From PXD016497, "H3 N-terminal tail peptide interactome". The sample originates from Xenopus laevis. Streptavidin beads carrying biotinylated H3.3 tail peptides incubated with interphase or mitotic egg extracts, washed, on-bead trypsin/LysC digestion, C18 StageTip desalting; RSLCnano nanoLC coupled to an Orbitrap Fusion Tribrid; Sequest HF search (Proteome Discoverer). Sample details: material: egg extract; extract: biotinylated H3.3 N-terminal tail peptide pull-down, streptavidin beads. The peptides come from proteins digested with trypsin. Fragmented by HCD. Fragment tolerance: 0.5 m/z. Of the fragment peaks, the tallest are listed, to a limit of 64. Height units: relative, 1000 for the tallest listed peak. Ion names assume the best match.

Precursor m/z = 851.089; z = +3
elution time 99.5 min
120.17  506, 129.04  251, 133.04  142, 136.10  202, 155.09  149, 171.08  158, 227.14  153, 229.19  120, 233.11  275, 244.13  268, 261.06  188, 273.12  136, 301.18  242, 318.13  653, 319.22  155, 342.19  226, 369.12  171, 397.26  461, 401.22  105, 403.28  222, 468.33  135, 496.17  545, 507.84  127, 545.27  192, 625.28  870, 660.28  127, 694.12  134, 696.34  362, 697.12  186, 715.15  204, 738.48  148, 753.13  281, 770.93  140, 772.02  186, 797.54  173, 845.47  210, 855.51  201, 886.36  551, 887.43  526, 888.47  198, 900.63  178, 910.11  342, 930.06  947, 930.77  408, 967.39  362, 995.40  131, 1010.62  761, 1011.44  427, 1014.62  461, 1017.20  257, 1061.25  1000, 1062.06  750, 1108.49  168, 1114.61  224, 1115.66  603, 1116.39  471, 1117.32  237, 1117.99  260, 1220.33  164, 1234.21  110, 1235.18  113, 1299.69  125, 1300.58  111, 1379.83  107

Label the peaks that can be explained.
1061.25,y18++
1010.62,y17++
318.13,b3
886.36,y8
120.17,imm(F)
1014.62,y9
967.39,y16++
244.13,y2
129.04,y1-H2O
301.18,y3
403.28,a4
545.27,y5
772.02,y13++
900.63,y15-H2O++
171.08,b2
227.14,y2-NH3
273.12,y5++
507.84,y9++
660.28,y6
1299.69,y11
1300.58,y11 isotope

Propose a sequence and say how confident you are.
LGFLTSDQFDQWVKPEDMLGPK
Confidence: near certain, 99%

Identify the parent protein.
Fumarate hydratase, mitochondrial (LOC108705582, A0A8J1KT42), residues 476 to 497; the same sequence is also encoded elsewhere (other genes: 1).

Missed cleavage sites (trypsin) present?
No missed sites.